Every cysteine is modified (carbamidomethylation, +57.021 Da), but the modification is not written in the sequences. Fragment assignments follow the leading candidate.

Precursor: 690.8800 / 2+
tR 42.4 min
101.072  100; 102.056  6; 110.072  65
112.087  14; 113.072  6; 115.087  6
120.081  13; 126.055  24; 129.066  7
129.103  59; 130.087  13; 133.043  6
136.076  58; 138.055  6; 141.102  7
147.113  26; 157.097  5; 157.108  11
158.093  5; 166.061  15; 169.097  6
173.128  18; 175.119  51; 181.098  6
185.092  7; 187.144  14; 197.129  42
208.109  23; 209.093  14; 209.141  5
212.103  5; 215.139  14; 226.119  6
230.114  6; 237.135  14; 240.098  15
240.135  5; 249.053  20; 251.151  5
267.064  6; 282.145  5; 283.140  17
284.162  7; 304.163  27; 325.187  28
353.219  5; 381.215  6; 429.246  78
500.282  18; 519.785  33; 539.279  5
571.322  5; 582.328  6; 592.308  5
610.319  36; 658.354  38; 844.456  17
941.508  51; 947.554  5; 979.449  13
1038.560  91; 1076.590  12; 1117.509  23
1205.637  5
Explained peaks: {"147.113": "y1", "429.246": "y4", "500.282": "y5", "571.322": "y6", "658.354": "y7", "844.456": "y9", "941.508": "y10", "1038.560": "y11", "519.785": "y11++", "215.139": "b2", "129.103": "y1-H2O", "130.087": "y1-NH3", "197.129": "b2-H2O", "325.187": "b3-H2O", "187.144": "a2", "212.103": "int(SAA-H2O)", "226.119": "int(APG)", "230.114": "int(SAA)", "240.135": "int(AAP)", "282.145": "int(PPS)", "283.140": "int(PGQ)", "284.162": "int(PSV)", "381.215": "int(PPSV)", "101.072": "immonium Q"}
Suggested sequence: LTQPPSVSAAPGQK, 99%
Modified residues: none; Elemental formula: C60H101N17O20; Precursor neutral mass: 1379.745 Da; Order not shown by the fragments: L1-T2, S6-V7, P11-Q13

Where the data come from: The sample analysed here came from Homo sapiens. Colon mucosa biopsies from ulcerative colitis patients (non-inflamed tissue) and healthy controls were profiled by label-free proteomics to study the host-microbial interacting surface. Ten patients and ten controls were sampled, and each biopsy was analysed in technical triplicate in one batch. The sample: material: colon mucosa biopsy (sigmoid); clinical group: ulcerative colitis (non-inflamed tissue); method: nanoLC C18, Q Exactive Plus, positive DDA, label-free. Peptide fragmentation: HCD.